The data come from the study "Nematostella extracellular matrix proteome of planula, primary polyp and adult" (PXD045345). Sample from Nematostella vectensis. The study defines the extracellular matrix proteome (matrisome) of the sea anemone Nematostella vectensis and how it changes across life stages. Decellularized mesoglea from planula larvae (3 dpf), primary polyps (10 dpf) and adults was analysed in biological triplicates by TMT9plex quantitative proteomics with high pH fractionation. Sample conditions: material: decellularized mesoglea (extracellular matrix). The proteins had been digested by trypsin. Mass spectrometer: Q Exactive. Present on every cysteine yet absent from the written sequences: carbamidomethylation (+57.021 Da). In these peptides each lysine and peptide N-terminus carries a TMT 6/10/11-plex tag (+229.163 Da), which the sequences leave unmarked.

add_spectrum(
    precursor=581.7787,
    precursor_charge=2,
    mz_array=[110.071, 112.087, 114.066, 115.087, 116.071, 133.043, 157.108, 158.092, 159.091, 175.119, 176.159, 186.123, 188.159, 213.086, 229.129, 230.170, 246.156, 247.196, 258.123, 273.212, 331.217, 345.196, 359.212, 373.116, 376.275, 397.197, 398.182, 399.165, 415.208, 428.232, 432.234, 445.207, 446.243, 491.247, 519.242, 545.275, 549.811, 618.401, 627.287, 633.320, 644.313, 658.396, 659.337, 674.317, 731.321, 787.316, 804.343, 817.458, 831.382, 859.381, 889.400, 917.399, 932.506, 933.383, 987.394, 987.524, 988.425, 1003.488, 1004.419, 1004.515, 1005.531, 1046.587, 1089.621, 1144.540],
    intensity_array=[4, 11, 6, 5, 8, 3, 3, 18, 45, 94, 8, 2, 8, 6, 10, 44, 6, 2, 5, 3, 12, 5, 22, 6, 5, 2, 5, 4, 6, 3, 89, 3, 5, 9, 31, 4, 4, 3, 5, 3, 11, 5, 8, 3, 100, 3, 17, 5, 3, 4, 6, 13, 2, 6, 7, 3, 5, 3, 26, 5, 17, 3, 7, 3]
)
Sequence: ECPDWAR, 0.98
PTMs: only the fixed ones
Precursor error: -1.0 ppm
Explained intensity: 74%
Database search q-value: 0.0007
Source protein: Metalloendopeptidase (NEMVEDRAFT_v1g127820, A7SQR7)
Precursor neutral mass: 1161.543 Da
Order taken from the database: P3-D4
Fragment assignments:
731.321 → b(4)
175.119 → y(1)
432.234 → y(3)
159.091 → immonium W
230.170 → whole tag
519.242 → b(2)
359.212 → b(1)
158.092 → y(1)-NH3
804.343 → y(6)
917.399 → b(5)
331.217 → a(1)
644.313 → y(5)
112.087 → immonium R-NH3
229.129 → y(2)-NH3
491.247 → a(2)
213.086 → internal PD
415.208 → y(3)-NH3
889.400 → a(5)
246.156 → y(2)
373.116 → internal CPD
627.287 → y(5)-NH3
258.123 → internal WA
399.165 → internal PDW
787.316 → y(6)-NH3
157.108 → y(1)-H2O
133.043 → immonium C(cam)